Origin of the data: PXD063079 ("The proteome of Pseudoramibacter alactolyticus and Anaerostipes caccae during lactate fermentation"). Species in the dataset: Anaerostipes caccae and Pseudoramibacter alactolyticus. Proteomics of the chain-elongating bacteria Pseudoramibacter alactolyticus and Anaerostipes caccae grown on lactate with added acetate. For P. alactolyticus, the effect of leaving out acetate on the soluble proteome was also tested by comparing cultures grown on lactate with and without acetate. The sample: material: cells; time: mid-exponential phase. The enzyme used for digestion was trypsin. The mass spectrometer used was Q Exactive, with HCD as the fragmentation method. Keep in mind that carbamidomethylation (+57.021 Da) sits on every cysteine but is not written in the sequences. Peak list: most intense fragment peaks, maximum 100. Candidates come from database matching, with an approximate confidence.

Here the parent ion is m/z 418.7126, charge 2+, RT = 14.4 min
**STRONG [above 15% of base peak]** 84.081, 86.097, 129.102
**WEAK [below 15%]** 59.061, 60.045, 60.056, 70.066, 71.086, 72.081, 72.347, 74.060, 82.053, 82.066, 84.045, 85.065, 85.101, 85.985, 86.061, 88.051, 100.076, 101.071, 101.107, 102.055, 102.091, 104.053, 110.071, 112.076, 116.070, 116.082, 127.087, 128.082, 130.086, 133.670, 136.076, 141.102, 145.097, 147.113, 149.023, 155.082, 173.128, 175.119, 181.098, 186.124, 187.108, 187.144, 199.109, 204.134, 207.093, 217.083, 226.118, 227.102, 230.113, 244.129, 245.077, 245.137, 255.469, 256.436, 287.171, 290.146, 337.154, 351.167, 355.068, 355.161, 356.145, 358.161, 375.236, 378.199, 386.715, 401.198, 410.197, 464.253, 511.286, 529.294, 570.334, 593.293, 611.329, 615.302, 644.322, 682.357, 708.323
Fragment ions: [(147.11, "y1"), (204.13, "y2"), (351.17, "y3"), (464.25, "y4"), (593.29, "y5"), (708.32, "y6"), (244.13, "b2"), (129.10, "y1-H2O"), (130.09, "y1-NH3"), (186.12, "y2-H2O"), (187.11, "y2-NH3"), (287.17, "y3-CH4SO"), (529.29, "y5-CH4SO"), (644.32, "y6-CH4SO"), (226.12, "b2-H2O"), (227.10, "b2-NH3"), (355.16, "b3-H2O"), (356.15, "b3-NH3"), (101.11, "a1"), (386.72, "precursor-CH4SO++"), (410.20, "precursor-NH3++"), (358.16, "DEI internal"), (84.05, "Imm-E-H2O"), (84.08, "Imm-K-NH3"), (86.10, "Imm-L/I"), (102.06, "Imm-E"), (104.05, "Imm-M")]
Sequence: KDEIM[Oxidation]GK
Chance of being right: 99%
Molecular formula: C34H61N9O13S | Error: -0.4 ppm | Intensity explained: 67% | Backbone bonds with an ion: 6 of 6 | Protein match: 3-hydroxybutyryl-CoA dehydrogenase (HMP0721_1665, E6MHW0) | Position in protein: 62-68 | Observed mass: 835.411 Da